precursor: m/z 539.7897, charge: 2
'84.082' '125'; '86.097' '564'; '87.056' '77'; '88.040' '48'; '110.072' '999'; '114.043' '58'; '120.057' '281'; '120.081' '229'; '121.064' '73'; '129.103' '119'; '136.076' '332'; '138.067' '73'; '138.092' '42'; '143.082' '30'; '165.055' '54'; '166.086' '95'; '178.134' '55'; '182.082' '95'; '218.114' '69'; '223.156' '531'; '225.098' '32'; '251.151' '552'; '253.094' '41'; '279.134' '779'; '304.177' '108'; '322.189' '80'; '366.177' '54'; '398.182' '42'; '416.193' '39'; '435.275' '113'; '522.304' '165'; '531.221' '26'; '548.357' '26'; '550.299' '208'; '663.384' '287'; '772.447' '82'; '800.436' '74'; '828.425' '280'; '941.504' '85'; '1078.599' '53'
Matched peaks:
m/z 182.082: y1 +Y
m/z 279.134: y2 +P
m/z 416.193: y3 +H
m/z 531.221: y4 +D
m/z 828.425: y7 +AIL
m/z 941.504: y8 +L
m/z 251.151: b2 +HL
m/z 322.189: b3 +A
m/z 435.275: b4 +I
m/z 548.357: b5 +L
m/z 663.384: b6 +D
m/z 800.436: b7 +H
m/z 398.182: y3-H2O
m/z 304.177: b3-H2O
m/z 223.156: a2
m/z 772.447: a7
m/z 225.098: DH-CO internal
m/z 253.094: DH internal
m/z 366.177: LDH internal
m/z 86.097: immonium L/I
m/z 88.040: immonium D
m/z 110.072: immonium H
m/z 136.076: immonium Y
Top hit: HLAILDHPY
Estimated confidence: 99%
Alternatives: n/a
PTMs: none; Monoisotopic mass: 1077.5607 Da; Error: +3.8 ppm; Explained intensity: 74%; Bond coverage: 8 of 8; Measured neutral mass: 1077.565 Da; Residues whose order the peaks leave open: none

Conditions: Derived from Homo sapiens. Experimental condition: extract: MHC class I immunoprecipitated peptides. No digest: the peptides were measured without adding a protease. MS/MS acquired on orbitrap.